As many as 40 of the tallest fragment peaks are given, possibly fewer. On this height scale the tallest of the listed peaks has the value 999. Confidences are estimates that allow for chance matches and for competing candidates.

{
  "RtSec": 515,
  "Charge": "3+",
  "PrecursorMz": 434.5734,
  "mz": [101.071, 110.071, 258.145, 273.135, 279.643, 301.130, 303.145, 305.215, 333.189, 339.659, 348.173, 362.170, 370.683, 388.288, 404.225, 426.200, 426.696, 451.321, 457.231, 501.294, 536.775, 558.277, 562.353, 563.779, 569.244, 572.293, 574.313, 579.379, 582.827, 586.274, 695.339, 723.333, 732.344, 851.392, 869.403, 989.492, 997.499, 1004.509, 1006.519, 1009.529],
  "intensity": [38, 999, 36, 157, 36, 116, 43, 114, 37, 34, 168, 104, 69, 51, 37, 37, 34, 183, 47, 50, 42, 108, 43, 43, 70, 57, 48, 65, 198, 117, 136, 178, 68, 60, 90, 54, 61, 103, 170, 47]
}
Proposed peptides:
- HYREHQK[+304.2071] [high, 99%]
Modifications: a TMTpro tag on K7 | Share of listed intensity explained: 69% | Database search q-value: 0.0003
Marked peaks: 101.071 -> imm. Q, 110.071 -> imm. H, 273.135 -> a2, 301.130 -> b2, 305.215 -> tag ion, 362.170 -> b5²⁺, 426.200 -> b6²⁺, 451.321 -> y1, 457.231 -> b3, 501.294 -> y5²⁺, 558.277 -> a4, 562.353 -> y2-NH3, 569.244 -> b4-NH3, 574.313 -> y6-NH3²⁺, 579.379 -> y2, 582.827 -> y6²⁺, 586.274 -> b4, 695.339 -> a5, 723.333 -> b5, 851.392 -> b6

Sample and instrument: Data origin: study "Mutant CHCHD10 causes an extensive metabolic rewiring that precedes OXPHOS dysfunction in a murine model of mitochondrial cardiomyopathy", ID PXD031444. Source species: Mus musculus. The sample: material: heart. The protease here was trypsin. Precursors were fragmented using HCD; instrument: Orbitrap Fusion Lumos.